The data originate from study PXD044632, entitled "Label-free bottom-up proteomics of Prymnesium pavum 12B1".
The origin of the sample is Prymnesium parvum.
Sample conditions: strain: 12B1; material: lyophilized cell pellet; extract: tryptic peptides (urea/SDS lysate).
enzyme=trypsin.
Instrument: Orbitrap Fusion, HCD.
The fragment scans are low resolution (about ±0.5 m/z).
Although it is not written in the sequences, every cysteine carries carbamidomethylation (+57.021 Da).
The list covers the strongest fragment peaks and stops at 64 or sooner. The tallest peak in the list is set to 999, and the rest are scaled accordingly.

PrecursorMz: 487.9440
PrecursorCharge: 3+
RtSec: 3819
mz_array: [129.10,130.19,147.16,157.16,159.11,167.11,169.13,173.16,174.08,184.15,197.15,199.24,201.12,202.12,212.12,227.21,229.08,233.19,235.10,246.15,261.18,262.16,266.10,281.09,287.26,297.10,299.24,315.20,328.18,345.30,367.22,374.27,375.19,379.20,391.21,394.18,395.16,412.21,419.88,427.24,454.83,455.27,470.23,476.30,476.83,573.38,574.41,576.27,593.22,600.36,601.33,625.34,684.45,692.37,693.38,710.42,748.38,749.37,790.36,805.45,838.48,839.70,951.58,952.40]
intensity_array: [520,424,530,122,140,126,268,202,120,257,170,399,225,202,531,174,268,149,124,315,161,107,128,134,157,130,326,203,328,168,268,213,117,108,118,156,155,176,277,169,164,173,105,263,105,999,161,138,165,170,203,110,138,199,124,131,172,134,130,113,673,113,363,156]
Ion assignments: [(147.16, "y1 +K"), (246.15, "y2 +V"), (345.30, "y3 +V"), (173.16, "y3^2"), (476.30, "y4 +M"), (573.38, "y5 +P"), (287.26, "y5^2"), (710.42, "y6 +H"), (391.21, "y7^2 +A"), (838.48, "y8 +G"), (419.88, "y8^2"), (951.58, "y9 +I"), (576.27, "y11^2 +SL"), (197.15, "b2 +VP"), (129.10, "y1-H2O"), (692.37, "y6-H2O"), (169.13, "a2"), (574.41, "y5 M+1"), (952.40, "y9 M+1")]
Best hit: VPNSLIGAHPMVVK
Posterior probability: 99%
Other contenders: -
Molecular formula: C66H112N18O17S
Error: -4.9 ppm
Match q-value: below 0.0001
Source protein: SEC63 domain-containing protein (AB1Y20_009660, A0AB34K2R6)
Order not fixed by the main ion series: V1-P2, S4-L5